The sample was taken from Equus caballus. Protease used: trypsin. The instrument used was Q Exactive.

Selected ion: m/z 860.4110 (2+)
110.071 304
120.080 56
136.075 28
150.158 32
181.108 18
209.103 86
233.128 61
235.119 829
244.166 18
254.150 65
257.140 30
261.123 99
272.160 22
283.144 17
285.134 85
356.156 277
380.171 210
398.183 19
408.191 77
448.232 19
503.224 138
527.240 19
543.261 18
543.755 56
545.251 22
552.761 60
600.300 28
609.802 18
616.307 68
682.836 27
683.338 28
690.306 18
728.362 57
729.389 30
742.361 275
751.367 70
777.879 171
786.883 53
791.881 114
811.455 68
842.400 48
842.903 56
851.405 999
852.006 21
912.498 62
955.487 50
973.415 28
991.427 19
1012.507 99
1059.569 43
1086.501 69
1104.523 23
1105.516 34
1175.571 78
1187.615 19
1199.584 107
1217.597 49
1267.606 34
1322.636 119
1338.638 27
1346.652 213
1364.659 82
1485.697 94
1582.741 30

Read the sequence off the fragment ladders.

For the precursor at m/z 860.4110 in charge state 2+, the neutral mass is 1718.807 Da.

y ladder, read from the C-terminal end, beginning with water plus a proton (19.018):
y ion 356.156: +337.138 = a gap of unknown composition
y ion 503.224: +147.068 = F
y ion 616.307: +113.083 = L/I
y ion 729.389: +113.082 = L/I
y ion 955.487: +226.098 = possibly E + P
y ion 1012.507: +57.020 = G
y ion 1175.571: +163.064 = Y
y ion 1322.636: +147.065 = F
y ion 1485.697: +163.061 = Y
y ion 1582.741: +97.044 = P
MH+ exceeds the last y ion by 137.07, corresponding to H

b-ion ladder, read starting at the N-terminus, from a single proton (1.007):
b2 235.119: +234.112 = possibly A + Y, or F + S, or H + P
b3 398.183: +163.064 = Y
b4 545.251: +147.068 = F
b ion 991.427: +446.176 = a gap of unknown composition
b ion 1104.523: +113.096 = L/I
b ion 1217.597: +113.074 = L/I
b ion 1364.659: +147.062 = F
From the last b ion up to MH+ less water: 337.15 = a gap of unknown composition

These steps get as far as HPYFYG[gap 226.098]LLF[gap 337.138], leaving the gaps open. Leu and Ile weigh the same, so both are written L.

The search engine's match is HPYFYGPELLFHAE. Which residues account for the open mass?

Gap 226.098 -> PE (226.095)
Gap 337.138 -> HAE (337.139)
Whole peptide: calculated 1718.809 Da, measured 1718.807.

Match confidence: 99%
Ions assigned: 356.156 -> y3 | 503.224 -> y4 | 616.307 -> y5 | 729.389 -> y6 | 955.487 -> y8 | 1012.507 -> y9 | 1175.571 -> y10 | 1322.636 -> y11 | 1485.697 -> y12 | 1582.741 -> y13 | 791.881 -> y13(2+) | 235.119 -> b2 | 398.183 -> b3 | 545.251 -> b4 | 991.427 -> b8 | 1104.523 -> b9 | 552.761 -> b9(2+) | 1217.597 -> b10 | 1364.659 -> b11 | 682.836 -> b11(2+) | 751.367 -> b12(2+) | 786.883 -> b13(2+) | 380.171 -> b3-18 | 527.240 -> b4-18 | 690.306 -> b5-18 | 973.415 -> b8-18 | 1086.501 -> b9-18 | 543.755 -> b9-18(2+) | 1199.584 -> b10-18 | 600.300 -> b10-18(2+) | 1346.652 -> b11-18 | 742.361 -> b12-18(2+) | 777.879 -> b13-18(2+) | 851.405 -> precursor-18(2+) | 181.108 -> int HA-28 | 209.103 -> int HA | 233.128 -> int PY-28 | 257.140 -> int FH-28 | 261.123 -> int PY | 285.134 -> int FH | 408.191 -> int PYF | 110.071 -> imm H | 120.080 -> imm F | 136.075 -> imm Y | 683.338 -> b11(2+) iso1